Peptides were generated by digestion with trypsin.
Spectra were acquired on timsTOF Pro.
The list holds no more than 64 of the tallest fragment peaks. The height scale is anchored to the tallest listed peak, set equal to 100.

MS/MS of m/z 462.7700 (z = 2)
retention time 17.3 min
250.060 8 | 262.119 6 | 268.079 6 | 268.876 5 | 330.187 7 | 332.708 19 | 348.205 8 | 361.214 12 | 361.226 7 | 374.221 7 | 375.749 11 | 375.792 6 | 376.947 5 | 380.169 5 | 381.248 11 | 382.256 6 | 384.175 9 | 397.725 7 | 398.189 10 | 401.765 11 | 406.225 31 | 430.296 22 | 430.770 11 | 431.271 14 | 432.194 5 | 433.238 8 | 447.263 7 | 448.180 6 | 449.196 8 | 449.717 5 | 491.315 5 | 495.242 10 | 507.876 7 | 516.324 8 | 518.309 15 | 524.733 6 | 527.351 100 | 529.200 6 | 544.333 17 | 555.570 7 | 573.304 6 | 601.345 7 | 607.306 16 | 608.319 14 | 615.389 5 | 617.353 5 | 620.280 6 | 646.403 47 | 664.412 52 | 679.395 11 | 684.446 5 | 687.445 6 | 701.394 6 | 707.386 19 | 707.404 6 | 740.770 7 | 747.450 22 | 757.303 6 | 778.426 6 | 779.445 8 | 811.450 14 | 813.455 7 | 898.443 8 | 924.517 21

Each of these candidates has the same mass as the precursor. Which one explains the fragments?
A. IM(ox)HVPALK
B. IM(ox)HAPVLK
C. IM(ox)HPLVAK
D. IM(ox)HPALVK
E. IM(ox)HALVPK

The answer is IM(ox)HPLVAK, option C.

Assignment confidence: firm
Annotated peaks:
y4	430.296
y5	527.351
y6	664.412
y6++	332.708
y7	811.450
y7++	406.225
b3	398.189
b4	495.242
b5	608.319
b6	707.386
b7	778.426
y7-CH4SO	747.450
b3-H2O	380.169
a6	679.395
precursor-CH4SO++	430.770
int. PLVA	381.248